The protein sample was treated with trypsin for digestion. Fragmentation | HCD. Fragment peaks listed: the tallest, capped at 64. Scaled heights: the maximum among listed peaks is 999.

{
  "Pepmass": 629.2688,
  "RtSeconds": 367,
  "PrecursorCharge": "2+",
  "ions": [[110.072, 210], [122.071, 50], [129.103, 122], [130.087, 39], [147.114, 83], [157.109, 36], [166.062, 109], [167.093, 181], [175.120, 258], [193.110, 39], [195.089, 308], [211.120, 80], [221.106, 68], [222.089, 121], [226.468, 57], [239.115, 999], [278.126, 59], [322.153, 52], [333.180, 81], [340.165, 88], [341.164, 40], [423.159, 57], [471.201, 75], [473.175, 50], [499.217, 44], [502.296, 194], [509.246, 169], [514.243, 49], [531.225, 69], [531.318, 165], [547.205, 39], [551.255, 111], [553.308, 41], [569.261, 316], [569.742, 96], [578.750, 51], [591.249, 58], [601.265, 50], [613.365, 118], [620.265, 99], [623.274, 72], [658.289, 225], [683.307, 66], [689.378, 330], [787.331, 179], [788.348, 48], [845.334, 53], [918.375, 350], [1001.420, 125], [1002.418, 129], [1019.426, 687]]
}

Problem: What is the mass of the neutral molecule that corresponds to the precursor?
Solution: Take the m/z, subtract 1.00728, multiply what remains by 2, and you get 1256.523 Da.

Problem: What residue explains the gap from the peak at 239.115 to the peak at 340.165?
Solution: A residue mass of 101.048, that of threonine (T), matches the observed gap of 101.050.

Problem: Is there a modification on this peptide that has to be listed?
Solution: None.

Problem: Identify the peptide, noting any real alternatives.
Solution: THTMEGSSHDR [confident, 99%]

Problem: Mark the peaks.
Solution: 110.07 imm. H, 157.11 y1-H2O, 175.12 y1, 211.12 a2, 221.11 b2-H2O, 239.12 b2, 322.15 b3-H2O, 340.17 b3, 471.20 b4, 514.24 y4, 569.74 y10-H2O++, 578.75 y10++, 601.27 y5, 620.27 parent-H2O++, 658.29 y6, 787.33 y7, 918.38 y8, 1001.42 y9-H2O, 1002.42 y9-H2O M+1, 1019.43 y9

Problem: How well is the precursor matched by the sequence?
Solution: We calculate m/z 629.2675, so the error is +2.1 ppm.

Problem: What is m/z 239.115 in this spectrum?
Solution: The signal at m/z 239.115 corresponds to b2, namely the first 2 residues (TH), charge 1+.